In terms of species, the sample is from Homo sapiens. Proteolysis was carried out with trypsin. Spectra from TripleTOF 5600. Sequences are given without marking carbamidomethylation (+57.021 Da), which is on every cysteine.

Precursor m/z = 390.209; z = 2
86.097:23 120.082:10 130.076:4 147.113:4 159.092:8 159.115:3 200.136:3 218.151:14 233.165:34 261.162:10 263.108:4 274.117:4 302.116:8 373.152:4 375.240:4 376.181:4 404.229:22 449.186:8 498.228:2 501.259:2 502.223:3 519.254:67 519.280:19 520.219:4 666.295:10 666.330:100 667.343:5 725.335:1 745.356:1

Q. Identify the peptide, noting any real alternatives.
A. LFGM[+15.9949]PAK
Certainty: 0.85
Competing matches: none of these (prob. 0.15)

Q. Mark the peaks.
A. 86.097 (Imm-L/I), 120.082 (Imm-F), 147.113 (y1), 218.151 (y2), 233.165 (a2), 261.162 (b2), 302.116 (internal GM[+15.9949]P), 373.152 (internal GM[+15.9949]PA), 449.186 (internal FGM[+15.9949]P), 502.223 (y5-NH3), 519.254 (y5), 666.330 (y6)

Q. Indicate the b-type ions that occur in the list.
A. b2.

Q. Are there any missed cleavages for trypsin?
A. None were missed.